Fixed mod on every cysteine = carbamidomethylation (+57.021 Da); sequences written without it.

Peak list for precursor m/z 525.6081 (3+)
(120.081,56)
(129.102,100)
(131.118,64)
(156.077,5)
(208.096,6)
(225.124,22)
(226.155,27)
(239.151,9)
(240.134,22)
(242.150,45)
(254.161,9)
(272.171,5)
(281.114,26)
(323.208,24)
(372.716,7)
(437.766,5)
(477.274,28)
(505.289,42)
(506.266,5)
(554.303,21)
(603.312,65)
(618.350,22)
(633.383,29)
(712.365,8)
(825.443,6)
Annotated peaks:
281.114: y2
506.266: y4
603.312: y5
242.150: b2
554.303: y10-98(2+)
618.350: y11-98(2+)
225.124: b2-17
437.766: b8-98(2+)
226.155: int. KP
254.161: int. PR
323.208: int. PPK
120.081: imm(F)
Rank 1: LQKPRPAT[Phospho]PPKFD, 90%
Formula: C69H112N19O21P
Calculated monoisotopic mass: 1573.8018 Da
Precursor error: +0.4 ppm
Matched intensity: 50%
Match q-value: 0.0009
Protein's organism: Caenorhabditis elegans
Order taken from the database: L1-Q2, K3-T8, P10-K11, F12-D13

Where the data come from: The sample is from Caenorhabditis elegans. Digestion protease: trypsin. Peptides were fragmented with HCD and the spectra were recorded on Q Exactive HF.